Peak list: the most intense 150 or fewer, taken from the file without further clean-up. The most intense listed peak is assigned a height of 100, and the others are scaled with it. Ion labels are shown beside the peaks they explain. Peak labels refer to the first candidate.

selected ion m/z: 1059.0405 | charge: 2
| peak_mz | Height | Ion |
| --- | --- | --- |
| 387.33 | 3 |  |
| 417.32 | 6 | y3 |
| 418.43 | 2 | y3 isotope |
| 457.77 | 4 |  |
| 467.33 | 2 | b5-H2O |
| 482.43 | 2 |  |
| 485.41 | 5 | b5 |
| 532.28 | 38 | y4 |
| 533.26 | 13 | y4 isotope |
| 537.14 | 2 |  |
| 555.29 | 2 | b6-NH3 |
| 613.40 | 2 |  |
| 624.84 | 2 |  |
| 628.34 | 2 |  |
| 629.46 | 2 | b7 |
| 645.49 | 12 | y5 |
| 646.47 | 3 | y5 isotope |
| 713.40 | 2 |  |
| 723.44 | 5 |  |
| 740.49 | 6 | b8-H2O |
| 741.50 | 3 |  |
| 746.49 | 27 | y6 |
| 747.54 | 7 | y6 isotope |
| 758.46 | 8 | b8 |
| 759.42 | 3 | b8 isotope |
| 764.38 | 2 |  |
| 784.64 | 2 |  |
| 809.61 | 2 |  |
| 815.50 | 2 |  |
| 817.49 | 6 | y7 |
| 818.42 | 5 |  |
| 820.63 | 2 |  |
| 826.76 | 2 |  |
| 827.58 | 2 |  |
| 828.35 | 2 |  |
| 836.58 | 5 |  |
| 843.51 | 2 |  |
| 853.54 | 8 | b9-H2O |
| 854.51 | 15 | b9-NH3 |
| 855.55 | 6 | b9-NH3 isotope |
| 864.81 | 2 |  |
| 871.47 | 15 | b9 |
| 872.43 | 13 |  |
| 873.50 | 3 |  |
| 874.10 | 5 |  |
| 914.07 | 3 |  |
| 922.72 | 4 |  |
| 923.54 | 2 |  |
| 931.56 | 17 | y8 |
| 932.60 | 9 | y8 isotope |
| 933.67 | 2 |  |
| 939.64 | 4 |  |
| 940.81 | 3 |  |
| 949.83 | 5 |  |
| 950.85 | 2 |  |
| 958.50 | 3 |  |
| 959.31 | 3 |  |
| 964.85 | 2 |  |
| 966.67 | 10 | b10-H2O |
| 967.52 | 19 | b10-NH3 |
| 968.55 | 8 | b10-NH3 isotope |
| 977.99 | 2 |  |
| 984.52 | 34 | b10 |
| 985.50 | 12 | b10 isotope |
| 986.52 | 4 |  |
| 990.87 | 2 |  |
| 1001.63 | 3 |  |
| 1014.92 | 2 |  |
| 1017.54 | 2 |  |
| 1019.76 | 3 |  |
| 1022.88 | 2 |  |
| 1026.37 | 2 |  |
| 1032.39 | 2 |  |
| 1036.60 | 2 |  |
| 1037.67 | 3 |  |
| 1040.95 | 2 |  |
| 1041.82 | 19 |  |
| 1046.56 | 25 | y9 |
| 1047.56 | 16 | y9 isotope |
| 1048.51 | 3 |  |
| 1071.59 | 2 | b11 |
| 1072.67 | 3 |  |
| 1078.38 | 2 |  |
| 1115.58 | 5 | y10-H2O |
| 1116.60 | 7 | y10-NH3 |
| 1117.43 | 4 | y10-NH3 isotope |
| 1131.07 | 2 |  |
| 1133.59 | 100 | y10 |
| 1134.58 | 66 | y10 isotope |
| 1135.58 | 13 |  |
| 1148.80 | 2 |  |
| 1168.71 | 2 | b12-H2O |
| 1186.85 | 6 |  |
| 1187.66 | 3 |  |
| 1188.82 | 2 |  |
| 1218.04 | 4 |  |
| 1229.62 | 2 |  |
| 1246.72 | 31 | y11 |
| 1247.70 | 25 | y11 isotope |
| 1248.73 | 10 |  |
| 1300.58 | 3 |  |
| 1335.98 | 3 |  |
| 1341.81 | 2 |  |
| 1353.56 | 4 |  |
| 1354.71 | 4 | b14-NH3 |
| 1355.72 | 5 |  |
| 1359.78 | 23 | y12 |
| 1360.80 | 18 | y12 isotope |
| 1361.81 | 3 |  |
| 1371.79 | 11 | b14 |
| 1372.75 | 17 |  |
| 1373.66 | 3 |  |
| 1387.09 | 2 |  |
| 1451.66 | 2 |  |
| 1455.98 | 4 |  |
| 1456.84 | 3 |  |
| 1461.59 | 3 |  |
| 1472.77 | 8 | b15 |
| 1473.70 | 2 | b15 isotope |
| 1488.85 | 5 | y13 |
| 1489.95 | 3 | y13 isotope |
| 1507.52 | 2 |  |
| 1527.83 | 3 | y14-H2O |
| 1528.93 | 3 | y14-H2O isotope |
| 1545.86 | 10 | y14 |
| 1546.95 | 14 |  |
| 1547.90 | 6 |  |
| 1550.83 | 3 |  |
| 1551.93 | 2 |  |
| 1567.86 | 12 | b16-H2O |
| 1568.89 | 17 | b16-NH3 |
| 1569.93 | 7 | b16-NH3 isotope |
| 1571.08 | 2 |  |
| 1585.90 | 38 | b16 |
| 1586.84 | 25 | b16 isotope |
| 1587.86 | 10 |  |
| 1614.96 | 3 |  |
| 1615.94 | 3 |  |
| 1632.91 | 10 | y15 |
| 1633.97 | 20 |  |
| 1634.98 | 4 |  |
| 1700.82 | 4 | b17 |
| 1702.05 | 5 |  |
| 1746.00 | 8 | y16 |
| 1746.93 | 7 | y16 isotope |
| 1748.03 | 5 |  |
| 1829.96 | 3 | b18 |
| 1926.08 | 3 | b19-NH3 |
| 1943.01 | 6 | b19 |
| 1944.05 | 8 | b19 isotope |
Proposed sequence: SNAVLSGELISDNATIDEIR
Certainty: 0.99
Modifications: none; Molecular formula: C88H149N25O35; Calculated mass: 2116.0648 Da; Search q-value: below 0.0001

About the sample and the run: The study's record names Bathymodiolus thermophilus and Bathymodiolus azoricus. Conditions of this sample: material: gill tissue. Proteins were cut into peptides with trypsin. Fragment m/z values are accurate only to about 0.5.